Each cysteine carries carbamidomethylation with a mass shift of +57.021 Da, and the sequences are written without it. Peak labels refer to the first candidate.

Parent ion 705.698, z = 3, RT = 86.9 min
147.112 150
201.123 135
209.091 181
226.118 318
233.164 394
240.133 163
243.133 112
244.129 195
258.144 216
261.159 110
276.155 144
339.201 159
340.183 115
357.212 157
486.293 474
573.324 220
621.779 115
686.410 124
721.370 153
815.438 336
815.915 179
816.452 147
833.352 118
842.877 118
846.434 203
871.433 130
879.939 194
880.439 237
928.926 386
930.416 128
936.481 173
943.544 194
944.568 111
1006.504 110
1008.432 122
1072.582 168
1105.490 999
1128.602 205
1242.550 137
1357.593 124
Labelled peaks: 147.112 (y1) | 276.155 (y2) | 486.293 (y4) | 573.324 (y5) | 686.410 (y6) | 943.544 (y8) | 1072.582 (y9) | 879.939 (y15 2+) | 936.481 (y16 2+) | 244.129 (b2) | 357.212 (b3) | 930.416 (b8) | 258.144 (y2-H2O) | 871.433 (y15-NH3 2+) | 226.118 (b2-H2O) | 339.201 (b3-H2O) | 340.183 (b3-NH3) | 201.123 (int LS) | 243.133 (int LE) | 880.439 (y15 2+ isotope)
Putative peptide: DKLESQNDLEKELSPLEK
Certainty: almost certain, 99%
Mods: none
Elemental formula: C90H151N23O35
Theoretical neutral mass: 2114.0743 Da
Intensity explained: 46%
Protein's organism: Mytilus edulis
Residues the ladder does not order: D1-K2, E4-D8, K11-E12, P15-L16

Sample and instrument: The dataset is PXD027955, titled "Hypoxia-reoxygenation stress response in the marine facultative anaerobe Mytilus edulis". The biological material was derived from Mytilus edulis. Sample details: material: digestive gland mitochondria; extract: phosphoprotein enrichment; treatment: normoxic control. The protease here was trypsin. MS used: Q Exactive.